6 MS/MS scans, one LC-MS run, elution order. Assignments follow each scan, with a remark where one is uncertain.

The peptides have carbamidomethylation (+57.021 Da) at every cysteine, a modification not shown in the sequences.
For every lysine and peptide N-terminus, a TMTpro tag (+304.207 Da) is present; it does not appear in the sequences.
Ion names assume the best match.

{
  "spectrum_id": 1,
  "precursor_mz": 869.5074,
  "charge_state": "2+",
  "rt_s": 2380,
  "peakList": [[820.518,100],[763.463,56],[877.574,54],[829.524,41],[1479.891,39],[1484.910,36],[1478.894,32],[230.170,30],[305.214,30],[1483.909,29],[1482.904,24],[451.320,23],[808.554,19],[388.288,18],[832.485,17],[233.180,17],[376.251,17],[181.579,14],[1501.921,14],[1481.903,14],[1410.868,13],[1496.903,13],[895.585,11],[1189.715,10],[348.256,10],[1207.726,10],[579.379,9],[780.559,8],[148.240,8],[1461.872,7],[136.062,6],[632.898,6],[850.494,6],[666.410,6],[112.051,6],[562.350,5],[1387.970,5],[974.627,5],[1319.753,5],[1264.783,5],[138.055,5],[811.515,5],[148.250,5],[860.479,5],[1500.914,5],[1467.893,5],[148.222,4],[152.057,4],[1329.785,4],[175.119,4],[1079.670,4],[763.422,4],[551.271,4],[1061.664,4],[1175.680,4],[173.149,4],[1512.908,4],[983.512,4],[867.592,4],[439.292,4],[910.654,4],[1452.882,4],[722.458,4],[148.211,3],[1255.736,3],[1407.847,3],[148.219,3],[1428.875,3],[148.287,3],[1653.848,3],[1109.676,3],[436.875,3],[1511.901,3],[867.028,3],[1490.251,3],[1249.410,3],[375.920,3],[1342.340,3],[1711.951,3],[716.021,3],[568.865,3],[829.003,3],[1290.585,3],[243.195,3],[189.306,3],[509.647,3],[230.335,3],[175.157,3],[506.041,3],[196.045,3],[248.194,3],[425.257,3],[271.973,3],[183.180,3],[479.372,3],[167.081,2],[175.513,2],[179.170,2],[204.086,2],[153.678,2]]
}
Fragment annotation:
- intact tag, 305.21
- a1, 348.26
- b1, 376.25
- y1, 451.32
- y2-17, 562.35
- y2, 579.38
- y6-98^2, 632.90
- y3, 666.41
- y4, 763.46
- a2, 780.56
- b2, 808.55
- precursor-98^2, 820.52
- y5-98, 832.49
- b3-98, 877.57
- b4-98, 974.63
- b5-98, 1061.66
- b6-98, 1189.72
- y6-98, 1264.78
Best candidate: AKS(ph)PSQK
Confidence: confident, 99%
Theoretical neutral mass: 1737.0008 Da
Stretches of unproven order: none

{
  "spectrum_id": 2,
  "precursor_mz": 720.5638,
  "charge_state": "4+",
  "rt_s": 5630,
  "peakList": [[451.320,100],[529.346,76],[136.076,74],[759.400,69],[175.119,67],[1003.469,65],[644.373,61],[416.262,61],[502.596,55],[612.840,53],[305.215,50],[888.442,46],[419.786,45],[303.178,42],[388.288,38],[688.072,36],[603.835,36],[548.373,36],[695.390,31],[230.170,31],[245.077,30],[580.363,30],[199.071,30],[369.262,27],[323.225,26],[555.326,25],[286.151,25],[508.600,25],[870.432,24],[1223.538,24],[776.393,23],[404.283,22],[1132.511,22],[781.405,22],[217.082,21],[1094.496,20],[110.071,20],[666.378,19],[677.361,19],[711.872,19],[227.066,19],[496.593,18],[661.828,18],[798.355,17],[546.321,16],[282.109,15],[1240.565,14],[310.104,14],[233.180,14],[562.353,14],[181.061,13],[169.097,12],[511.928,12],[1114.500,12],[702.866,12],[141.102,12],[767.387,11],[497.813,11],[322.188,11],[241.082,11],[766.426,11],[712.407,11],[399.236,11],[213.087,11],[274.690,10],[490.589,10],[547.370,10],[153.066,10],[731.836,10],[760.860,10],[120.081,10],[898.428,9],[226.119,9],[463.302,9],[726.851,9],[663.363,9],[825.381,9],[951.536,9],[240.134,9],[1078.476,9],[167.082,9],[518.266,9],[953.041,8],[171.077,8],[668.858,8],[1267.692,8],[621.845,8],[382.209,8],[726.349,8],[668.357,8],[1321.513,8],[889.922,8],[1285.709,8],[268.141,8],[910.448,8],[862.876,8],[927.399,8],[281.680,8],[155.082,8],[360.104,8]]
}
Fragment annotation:
- y1, 175.12
- y2-17, 286.15
- y2, 303.18
- intact tag, 305.22
- int. DDE, 360.10
- b1^2, 369.26
- y3-17, 399.24
- y3, 416.26
- b2^2, 419.79
- b3^2, 463.30
- b4-98^2, 497.81
- y4, 529.35
- b5-98^2, 555.33
- b6-98^2, 612.84
- y5, 644.37
- b6^2, 661.83
- b7-98^2, 677.36
- b7^2, 726.35
- b7^2 M+1, 726.85
- y6, 759.40
- b8-98^2, 760.86
- b9-98^2, 825.38
- y7-18, 870.43
- y7, 888.44
- y8, 1003.47
- y9-18, 1114.50
- y9, 1132.51
Best candidate: KTSS(ph)DDES(ph)EEDEDDLLQR
Confidence: probable, 90%
Also possible: KTS(ph)SDDES(ph)EEDEDDLLQR (unlikely, 10%)
Theoretical neutral mass: 2878.2291 Da
Stretches of unproven order: S4-D6, S8-E9

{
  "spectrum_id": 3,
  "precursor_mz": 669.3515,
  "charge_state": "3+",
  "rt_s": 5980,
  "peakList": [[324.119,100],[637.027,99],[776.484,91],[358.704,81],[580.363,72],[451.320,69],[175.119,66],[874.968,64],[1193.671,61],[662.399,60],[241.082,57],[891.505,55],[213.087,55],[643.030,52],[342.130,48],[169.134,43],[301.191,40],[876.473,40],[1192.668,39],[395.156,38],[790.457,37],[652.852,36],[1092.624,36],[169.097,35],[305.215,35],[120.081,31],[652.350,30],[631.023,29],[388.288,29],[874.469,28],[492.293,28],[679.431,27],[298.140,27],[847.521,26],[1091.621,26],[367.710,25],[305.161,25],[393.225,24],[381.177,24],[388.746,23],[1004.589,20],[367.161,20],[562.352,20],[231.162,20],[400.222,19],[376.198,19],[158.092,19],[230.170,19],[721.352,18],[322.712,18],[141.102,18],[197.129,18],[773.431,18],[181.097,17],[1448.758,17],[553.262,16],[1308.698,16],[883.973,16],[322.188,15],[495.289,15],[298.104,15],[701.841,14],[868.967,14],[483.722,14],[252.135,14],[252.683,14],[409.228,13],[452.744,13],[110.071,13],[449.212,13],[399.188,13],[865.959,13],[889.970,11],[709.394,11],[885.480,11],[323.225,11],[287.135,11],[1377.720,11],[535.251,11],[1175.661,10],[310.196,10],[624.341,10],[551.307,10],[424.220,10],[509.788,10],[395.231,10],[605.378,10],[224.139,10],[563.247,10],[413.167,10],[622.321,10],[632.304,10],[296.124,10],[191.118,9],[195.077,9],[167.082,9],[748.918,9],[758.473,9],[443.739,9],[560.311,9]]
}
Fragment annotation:
- immonium F, 120.08
- y1-17, 158.09
- y1, 175.12
- b1^2, 231.16
- int. TQG, 287.14
- b3-98^2, 301.19
- y2-17, 305.16
- intact tag, 305.22
- y2, 322.19
- b4-98^2, 358.70
- y3-17, 376.20
- y3, 393.23
- int. LTQG, 400.22
- b5-98^2, 409.23
- b5-18^2, 449.21
- b6-98^2, 452.74
- y4, 492.29
- y5, 605.38
- b10-98^2, 652.35
- b10-98^2 M+1, 652.85
- y6, 662.40
- y7-17, 773.43
- y7, 790.46
- y8, 891.51
- y9, 1004.59
- y10, 1091.62
- y11, 1192.67
Best candidate: RAS(ph)DTSLTQGIVAFR
Confidence: confident, 98%
Theoretical neutral mass: 2005.0318 Da
Stretches of unproven order: A2-D4

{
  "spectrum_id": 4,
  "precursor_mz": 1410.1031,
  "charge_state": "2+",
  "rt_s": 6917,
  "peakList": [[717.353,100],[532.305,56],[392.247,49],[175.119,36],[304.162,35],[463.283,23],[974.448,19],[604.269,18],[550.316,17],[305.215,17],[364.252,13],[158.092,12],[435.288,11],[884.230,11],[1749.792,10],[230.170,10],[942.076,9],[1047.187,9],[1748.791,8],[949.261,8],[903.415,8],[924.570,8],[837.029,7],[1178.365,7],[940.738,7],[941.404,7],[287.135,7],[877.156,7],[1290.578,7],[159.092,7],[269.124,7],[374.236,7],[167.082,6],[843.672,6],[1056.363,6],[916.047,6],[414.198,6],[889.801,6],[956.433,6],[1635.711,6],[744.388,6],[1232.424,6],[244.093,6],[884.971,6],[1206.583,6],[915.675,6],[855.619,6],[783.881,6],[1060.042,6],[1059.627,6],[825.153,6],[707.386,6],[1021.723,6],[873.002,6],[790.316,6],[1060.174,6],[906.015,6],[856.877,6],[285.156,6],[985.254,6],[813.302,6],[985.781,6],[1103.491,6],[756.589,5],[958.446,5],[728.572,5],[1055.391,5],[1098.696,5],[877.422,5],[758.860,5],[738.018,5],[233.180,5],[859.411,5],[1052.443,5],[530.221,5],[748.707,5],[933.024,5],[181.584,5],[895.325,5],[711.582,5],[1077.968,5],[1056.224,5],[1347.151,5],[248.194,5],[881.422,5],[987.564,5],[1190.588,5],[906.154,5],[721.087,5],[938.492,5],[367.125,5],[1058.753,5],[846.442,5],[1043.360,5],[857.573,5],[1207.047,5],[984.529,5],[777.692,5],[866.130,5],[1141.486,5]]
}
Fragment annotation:
- y1-17, 158.09
- immonium W, 159.09
- y1, 175.12
- int. NE, 244.09
- int. LGN, 285.16
- y2-17, 287.14
- y2, 304.16
- intact tag, 305.22
- a1, 364.25
- b1, 392.25
- int. LGNE, 414.20
- a2, 435.29
- b2, 463.28
- y4-17, 530.22
- b3-18, 532.31
- b3, 550.32
- y5, 604.27
- y6, 717.35
- b5-18, 744.39
- b6-18, 859.41
- b6, 877.42
- y8, 903.42
- y9, 974.45
- y10, 1103.49
Best candidate: SASPDDDLGS(ph)SNWEAADLGNEER
Confidence: possible, 45%
Also possible: SASPDDDLGSS(ph)NWEAADLGNEER (unlikely, 30%); SAS(ph)PDDDLGSSNWEAADLGNEER (unlikely, 20%)

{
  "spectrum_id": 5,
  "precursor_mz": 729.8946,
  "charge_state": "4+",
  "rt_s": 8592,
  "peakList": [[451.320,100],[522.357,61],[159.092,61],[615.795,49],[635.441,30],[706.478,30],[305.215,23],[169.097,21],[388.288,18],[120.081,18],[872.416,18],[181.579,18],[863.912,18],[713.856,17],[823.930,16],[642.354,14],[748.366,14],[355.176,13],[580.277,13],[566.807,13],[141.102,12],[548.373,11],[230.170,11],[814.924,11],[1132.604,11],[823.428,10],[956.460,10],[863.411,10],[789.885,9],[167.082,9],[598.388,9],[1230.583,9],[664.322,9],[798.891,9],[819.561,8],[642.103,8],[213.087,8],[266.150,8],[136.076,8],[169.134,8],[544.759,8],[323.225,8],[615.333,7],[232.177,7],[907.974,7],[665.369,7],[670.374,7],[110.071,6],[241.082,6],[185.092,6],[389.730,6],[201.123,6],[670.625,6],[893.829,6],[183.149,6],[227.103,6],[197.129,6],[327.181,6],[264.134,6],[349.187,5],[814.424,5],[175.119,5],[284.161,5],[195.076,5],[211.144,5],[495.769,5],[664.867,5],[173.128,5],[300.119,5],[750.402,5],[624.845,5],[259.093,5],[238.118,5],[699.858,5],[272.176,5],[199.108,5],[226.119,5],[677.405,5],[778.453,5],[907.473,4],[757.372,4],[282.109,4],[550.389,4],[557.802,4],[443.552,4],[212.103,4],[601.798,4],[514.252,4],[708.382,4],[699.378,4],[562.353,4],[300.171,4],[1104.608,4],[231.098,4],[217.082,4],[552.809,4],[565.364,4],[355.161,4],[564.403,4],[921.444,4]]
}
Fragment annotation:
- immonium F, 120.08
- int. AP-28, 141.10
- immonium W, 159.09
- int. AP, 169.10
- int. PV-28, 169.13
- int. PD-28, 185.09
- int. PV, 197.13
- int. EP-28, 199.11
- int. PD, 213.09
- int. EP, 227.10
- int. TE, 231.10
- int. PVS-18, 266.15
- int. WL-28, 272.18
- int. PVS, 284.16
- int. WL, 300.17
- intact tag, 305.22
- int. PDAA, 355.16
- int. PAW, 355.18
- b4-98^2, 389.73
- y1, 451.32
- b6-98^2, 495.77
- int. PVSTE, 514.25
- y2, 522.36
- b6^2, 544.76
- b8-98^2, 566.81
- b7^2, 580.28
- b9-98^2, 615.33
- b8^2, 615.80
- y3, 635.44
- b9^2, 664.32
- b10-98^2, 664.87
- b10-98^2 M+1, 665.37
- b3-18, 677.41
- y4, 706.48
- b11-98^2, 708.38
- b10^2, 713.86
- b11-18^2, 748.37
- b11^2, 757.37
- b4-98, 778.45
- b12-18^2, 798.89
- y5, 819.56
- b13-98^2, 823.43
- b13-98^2 M+1, 823.93
- b13-18^2, 863.41
- b13-18^2 M+1, 863.91
- b13^2, 872.42
- b15-98^2, 907.47
- b15-98^2 M+1, 907.97
- b15^2, 956.46
- b8-98, 1132.60
- b8, 1230.58
Best candidate: RFST(ph)PDAAPVSTEPAWLALAK
Confidence: likely, 75%
Also possible: RFS(ph)TPDAAPVSTEPAWLALAK (unlikely, 25%)

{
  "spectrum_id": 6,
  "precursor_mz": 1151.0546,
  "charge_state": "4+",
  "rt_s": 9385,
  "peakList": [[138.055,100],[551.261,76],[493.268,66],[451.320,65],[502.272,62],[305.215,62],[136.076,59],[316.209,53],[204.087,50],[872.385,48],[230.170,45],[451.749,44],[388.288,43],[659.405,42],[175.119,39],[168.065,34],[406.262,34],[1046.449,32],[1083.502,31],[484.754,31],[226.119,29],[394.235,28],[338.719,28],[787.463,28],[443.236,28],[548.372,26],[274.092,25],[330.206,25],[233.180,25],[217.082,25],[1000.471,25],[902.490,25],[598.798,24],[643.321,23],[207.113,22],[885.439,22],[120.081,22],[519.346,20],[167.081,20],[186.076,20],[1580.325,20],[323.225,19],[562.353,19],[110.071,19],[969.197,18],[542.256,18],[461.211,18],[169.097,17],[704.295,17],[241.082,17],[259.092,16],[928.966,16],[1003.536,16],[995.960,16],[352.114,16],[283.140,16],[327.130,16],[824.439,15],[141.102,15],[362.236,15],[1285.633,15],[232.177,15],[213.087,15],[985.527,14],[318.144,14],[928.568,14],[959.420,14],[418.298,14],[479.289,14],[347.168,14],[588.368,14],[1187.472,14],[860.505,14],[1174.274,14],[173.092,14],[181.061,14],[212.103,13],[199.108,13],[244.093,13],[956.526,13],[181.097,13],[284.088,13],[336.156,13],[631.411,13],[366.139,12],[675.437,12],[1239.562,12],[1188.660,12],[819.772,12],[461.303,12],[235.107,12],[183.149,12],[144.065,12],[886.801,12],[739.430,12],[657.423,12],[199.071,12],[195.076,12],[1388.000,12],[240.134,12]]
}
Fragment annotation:
- immonium Y, 136.08
- y1, 175.12
- int. PAN, 283.14
- intact tag, 305.22
- int. YAT-18, 318.14
- int. YAT, 336.16
- y3, 347.17
- b1, 406.26
- y4, 461.21
- b2, 519.35
- b3-98, 588.37
- b4-98, 659.41
- y6, 704.30
- b5-98, 787.46
- y8, 872.39
- b5, 885.44
- b6-98, 902.49
- y9, 959.42
- b6, 1000.47
- b7-98, 1003.54
- y10, 1046.45
- b7-18, 1083.50
- b9, 1285.63
Best candidate: TIS(ph)AQDTLAYATALLNEKEQSGSSNGSESSPANENGDR
Confidence: probable, 90%
Theoretical neutral mass: 4600.1699 Da
Stretches of unproven order: S3-Q5, T7-A9, Y10-E28, P31-A32, N33-E34, G36-D37

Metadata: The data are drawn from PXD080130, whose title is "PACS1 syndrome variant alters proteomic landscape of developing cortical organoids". Taxon: Homo sapiens. Sample conditions: material: cortical organoids. Proteins were cut into peptides with trypsin. Peptides were fragmented with HCD and the spectra were recorded on Orbitrap Fusion Lumos.